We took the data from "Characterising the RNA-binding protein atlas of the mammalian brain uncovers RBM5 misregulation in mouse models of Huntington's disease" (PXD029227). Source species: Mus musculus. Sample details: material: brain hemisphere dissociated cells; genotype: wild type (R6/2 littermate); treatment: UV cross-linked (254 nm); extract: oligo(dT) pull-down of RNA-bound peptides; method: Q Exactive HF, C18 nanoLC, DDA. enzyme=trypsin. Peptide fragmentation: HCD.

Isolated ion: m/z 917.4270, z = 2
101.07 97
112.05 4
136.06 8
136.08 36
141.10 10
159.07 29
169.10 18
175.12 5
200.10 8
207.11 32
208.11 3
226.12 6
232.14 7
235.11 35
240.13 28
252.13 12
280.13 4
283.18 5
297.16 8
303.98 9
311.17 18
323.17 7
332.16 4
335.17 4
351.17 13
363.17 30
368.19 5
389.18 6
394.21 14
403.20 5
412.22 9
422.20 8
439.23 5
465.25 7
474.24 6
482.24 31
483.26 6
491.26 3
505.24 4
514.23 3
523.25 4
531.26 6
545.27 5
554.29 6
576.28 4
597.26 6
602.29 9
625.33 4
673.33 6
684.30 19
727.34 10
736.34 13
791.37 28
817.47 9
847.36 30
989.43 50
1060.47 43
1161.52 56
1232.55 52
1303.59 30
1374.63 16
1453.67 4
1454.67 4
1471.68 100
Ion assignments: {"y1": 175.12, "y2": 232.14, "y4": 482.24, "y5": 597.26, "y6": 684.30, "y7": 847.36, "y9": 989.43, "y10": 1060.47, "y11": 1161.52, "y12": 1232.55, "y13": 1303.59, "y14": 1374.63, "y15": 1471.68, "y15²⁺": 736.34, "b2": 235.11, "b3": 363.17, "b5": 531.26, "b6": 602.29, "b7": 673.33, "y15-H2O": 1453.67, "y15-H2O²⁺": 727.34, "y16-H2O²⁺": 791.37, "b5-NH3": 514.23, "a2": 207.11, "a3": 335.17, "int(PA-CO)": 141.10, "int(PA)": 169.10, "int(AQ)": 200.10, "int(QP)": 226.12, "int(PAA)": 240.13, "int(AQP)": 297.16, "int(PAAA)": 311.17, "int(AQPA)": 368.19, "int(PAAAT)": 412.22, "int(PAAATA)": 483.26, "imm(Q)": 101.07, "imm(Y)": 136.08, "y15-H2O iso1": 1454.67}
Candidates, best first:
1. YAQPAAATAAAYSDSYGR - 0.99
Modified residues: none | Elemental formula: C80H116N22O28 | Calculated monoisotopic mass: 1832.8329 Da | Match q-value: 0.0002 | From protein: RNA binding protein fox-1 homolog 3 (Rbfox3, Q8BIF2) | Location: 320-337 | Organism: Mus musculus | Observed mass: 1832.839 Da | Order taken from the database: Y1-A2, S15-Y16